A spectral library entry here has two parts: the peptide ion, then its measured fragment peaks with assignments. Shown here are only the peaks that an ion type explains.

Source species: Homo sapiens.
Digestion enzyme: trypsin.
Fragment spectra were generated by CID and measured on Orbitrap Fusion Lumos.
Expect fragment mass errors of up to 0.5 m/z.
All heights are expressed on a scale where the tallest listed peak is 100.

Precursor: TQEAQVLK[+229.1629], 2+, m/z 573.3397
[
- [230.09,37] b2+
- [331.16,19] a3+
- [359.18,45] b3+
- [376.21,48] y1+
- [377.17,12] y1+ 13C
- [402.24,11] a4+
- [430.23,74] b4+
- [564.41,100] parent-H2O++
- [588.29,41] y3+
- [716.34,44] y4+
- [717.26,9] y4+ 13C
- [752.25,10] b7-H2O+
- [787.48,28] y5+
- [788.43,17] y5+ 13C
- [916.47,13] y6+
]
P(correct): 0.95

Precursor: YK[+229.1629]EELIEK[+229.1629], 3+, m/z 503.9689
[
- [309.73,39] y3++
- [325.79,9] b3++
- [366.25,15] y4++
- [376.24,83] y1+
- [377.22,10] y1+ 13C
- [390.24,22] b4++
- [421.88,10] y5-H2O++
- [437.79,25] b5-H2O++
- [446.81,100] b5++
- [487.30,44] y2-H2O+
- [497.95,27] parent-H2O+++
- [521.33,22] b2+
- [567.77,41] b7++
- [618.39,74] y3+
- [619.38,9] y3+ 13C
- [650.32,14] b3+
- [731.48,9] y4+
- [779.40,20] b4+
- [780.38,7] b4+ 13C
- [892.44,31] b5+
- [893.46,8] b5+ 13C
]
P(correct): 0.95

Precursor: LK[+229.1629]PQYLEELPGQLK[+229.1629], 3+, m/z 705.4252
[
- [376.30,9] y1+
- [377.37,2] y1+ 13C
- [386.29,21] y5++
- [442.76,4] y6++
- [489.31,7] y2+
- [615.98,12] b8++
- [672.49,100] b9++
- [749.43,5] b11++
- [771.48,47] y5+
- [772.49,12] y5+ 13C
- [813.58,12] b12++ or y12-H2O++
- [822.63,5] y12++
- [870.11,18] b13++
- [884.56,2] y6+
- [1343.80,8] b9+
- [1344.83,3] b9+ 13C
]
P(correct): 0.99

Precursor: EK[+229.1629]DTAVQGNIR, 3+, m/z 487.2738
[
- [175.10,4] y1+
- [230.14,5] y4++
- [294.16,15] y5++
- [343.62,44] y6++
- [352.10,13] b4++
- [378.90,35] b5-H2O++ or y7++
- [387.70,37] b5++
- [402.23,20] y3+
- [428.25,44] b6-H2O++
- [437.27,89] b6++
- [459.28,63] y4+
- [460.26,11] y4+ 13C
- [481.36,24] parent-H2O+++
- [501.25,40] b7++
- [529.88,5] b8++
- [587.32,100] y5+
- [588.28,19] y5+ 13C
- [602.31,13] b3+
- [643.49,7] b10++
- [685.35,4] b4-H2O+
- [686.29,36] y6+
- [687.27,9] y6+ 13C
- [703.28,8] b4+
- [756.37,20] b5-H2O+
- [774.34,21] b5+
- [775.39,5] b5+ 13C
- [855.48,5] b6-H2O+
- [873.47,7] b6+
]
P(correct): 0.99